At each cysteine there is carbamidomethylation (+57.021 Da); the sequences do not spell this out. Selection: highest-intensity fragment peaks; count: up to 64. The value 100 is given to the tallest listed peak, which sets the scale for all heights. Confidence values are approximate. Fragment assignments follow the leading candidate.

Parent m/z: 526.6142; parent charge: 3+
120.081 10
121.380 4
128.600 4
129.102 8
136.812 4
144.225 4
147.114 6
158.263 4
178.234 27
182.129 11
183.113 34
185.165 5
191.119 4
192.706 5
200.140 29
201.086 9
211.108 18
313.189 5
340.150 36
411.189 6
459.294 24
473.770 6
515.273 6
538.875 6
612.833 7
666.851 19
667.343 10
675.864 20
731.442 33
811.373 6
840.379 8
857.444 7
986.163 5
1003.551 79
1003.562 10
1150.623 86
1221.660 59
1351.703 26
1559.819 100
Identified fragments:
y11+	1150.623
y10+	1003.551
y12+	1221.660
b3-NH3+	340.150
y7+	731.442
a2+	200.140
y4+	459.294
y13-H2O++	666.851
b2-NH3+	211.108
immonium F	120.081
y13-NH3++	667.343
int. EA	201.086
y1-H2O+	129.102
y1+	147.114
y9++	473.770
b4-NH3+	411.189
int. KPS	313.189
Leading candidate: QVEAFGSQSGKPSKK
Reliability: 99%
PTMs: none
Chemical formula: C68H112N20O23
Theoretical neutral mass: 1576.8209 Da
Error: -0.1 ppm
Intensity explained: 59%
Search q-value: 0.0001
Order not fixed by the main ion series: Q1-E3, S7-Q8, S9-K11, P12-K14

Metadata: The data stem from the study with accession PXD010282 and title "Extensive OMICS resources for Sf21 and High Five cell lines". Species listed for the study: Spodoptera frugiperda and Trichoplusia ni. Sample conditions: strain: High Five; material: cells; extract: tryptic peptides, high pH reversed-phase prefractionated; method: MaxQuant Andromeda peak list, HCD FTMS. Proteolytic enzyme: trypsin. Fragment m/z values are singly charged equivalents where a charge could be assigned, and as recorded otherwise.